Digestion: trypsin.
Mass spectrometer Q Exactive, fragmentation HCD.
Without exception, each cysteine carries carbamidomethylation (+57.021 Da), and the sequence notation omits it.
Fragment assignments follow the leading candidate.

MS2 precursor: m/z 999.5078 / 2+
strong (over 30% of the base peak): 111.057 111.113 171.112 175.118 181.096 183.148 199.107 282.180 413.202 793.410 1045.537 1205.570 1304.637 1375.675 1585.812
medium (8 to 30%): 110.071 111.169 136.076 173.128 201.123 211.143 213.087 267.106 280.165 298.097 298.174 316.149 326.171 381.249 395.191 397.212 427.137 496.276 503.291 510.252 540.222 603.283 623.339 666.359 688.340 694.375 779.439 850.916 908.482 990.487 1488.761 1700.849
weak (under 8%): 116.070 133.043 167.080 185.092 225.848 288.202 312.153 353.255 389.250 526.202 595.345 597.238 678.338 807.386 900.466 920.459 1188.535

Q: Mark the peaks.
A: 110.071 is imm. H, 133.043 is imm. C(cam), 136.076 is imm. Y, 171.112 is a2, 173.128 is internal TV-CO, 175.118 is y1, 181.096 is b2-H2O, 183.148 is internal PI-CO, 185.092 is internal DP-CO, 199.107 is b2, 201.123 is internal TV, 211.143 is internal PI, 213.087 is internal DP, 267.106 is internal HE, 280.165 is b3-H2O, 282.180 is internal PIA, 288.202 is y2, 298.097 is internal CH, 298.174 is b3, 312.153 is internal VDP, 316.149 is internal TVD, 326.171 is internal DPI, 381.249 is internal PIAV, 389.250 is y3, 395.191 is b4-H2O, 413.202 is b4, 427.137 is internal CHE, 503.291 is y4, 510.252 is b5, 540.222 is internal CHEL, 595.345 is a6, 603.283 is y9++, 623.339 is b6, 666.359 is y5, 678.338 is internal PIAVCH, 688.340 is y11++, 694.375 is b7, 779.439 is y6, 793.410 is y13++, 850.916 is y14++, 900.466 is y15++, 908.482 is y7, 1045.537 is y8, 1188.535 is y9-NH3, 1205.570 is y9, 1304.637 is y10, 1375.675 is y11, 1488.761 is y12, 1585.812 is y13, 1700.849 is y14

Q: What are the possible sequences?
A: PTVDPIAVCHELYNTIR
Estimated confidence: high, 99%

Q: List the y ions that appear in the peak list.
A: y1, y2, y3, y4, y5, y6, y7, y8, y9, y10, y11, y12, y13, y14 and y15.

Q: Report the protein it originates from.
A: Protein polybromo-1 (PBRM1, Q86U86), residues 42 to 58.